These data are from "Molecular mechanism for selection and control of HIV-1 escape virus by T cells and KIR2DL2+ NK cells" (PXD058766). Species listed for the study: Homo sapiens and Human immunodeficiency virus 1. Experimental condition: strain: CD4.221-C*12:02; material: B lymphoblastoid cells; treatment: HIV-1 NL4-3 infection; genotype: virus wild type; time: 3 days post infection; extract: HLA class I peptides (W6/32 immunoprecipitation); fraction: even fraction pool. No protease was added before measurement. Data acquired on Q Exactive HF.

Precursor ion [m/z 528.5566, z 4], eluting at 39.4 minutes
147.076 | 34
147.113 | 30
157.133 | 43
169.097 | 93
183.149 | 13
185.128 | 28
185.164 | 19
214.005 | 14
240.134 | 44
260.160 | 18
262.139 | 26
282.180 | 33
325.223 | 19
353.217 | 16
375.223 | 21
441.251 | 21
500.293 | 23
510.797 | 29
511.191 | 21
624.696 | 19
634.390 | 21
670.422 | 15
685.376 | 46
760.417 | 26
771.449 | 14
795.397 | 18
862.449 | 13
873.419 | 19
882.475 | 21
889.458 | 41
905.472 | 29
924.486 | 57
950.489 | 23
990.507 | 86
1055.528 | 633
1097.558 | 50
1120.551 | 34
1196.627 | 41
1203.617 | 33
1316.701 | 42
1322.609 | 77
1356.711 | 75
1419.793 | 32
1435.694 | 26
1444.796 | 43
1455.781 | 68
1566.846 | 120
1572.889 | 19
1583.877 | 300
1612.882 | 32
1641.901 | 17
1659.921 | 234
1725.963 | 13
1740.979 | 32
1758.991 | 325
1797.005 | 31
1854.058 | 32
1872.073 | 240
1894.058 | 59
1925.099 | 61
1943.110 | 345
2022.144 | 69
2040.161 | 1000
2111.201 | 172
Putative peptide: APALVSKKLNVTEQEKIDK
Chance of being right: 99%
Modified residues: none | Formula: C93H163N25O30 | Explained intensity: 61% | Backbone bonds with an ion: 15 of 18 | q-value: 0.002 | Taxon: Homo sapiens | Observed mass: 2110.197 Da | Order not fixed by the main ion series: N10-V11, Q14-K16
Ions assigned: y_18 2040.161, y_17 1943.110, y_15 1758.991, y_16 1872.073, y_14 1659.921, p 2111.201, b_2 169.097, y_8 990.507, y_18-H2O 2022.144, y_17-H2O 1925.099, b_3 240.134, int. AL-CO 157.133, y_12 1444.796, y_11 1316.701, y_7 889.458, y_10 1203.617, int. PAL 282.180, y_15-H2O 1740.979, y_16-H2O 1854.058, y_1 147.113, y_18(4+) 510.797, int. AL 185.128, y_2 262.139, y_6 760.417, y_3 375.223, a_4 325.223, y_13 1572.889, y_16(3+) 624.696, y_14-H2O 1641.901, b_4 353.217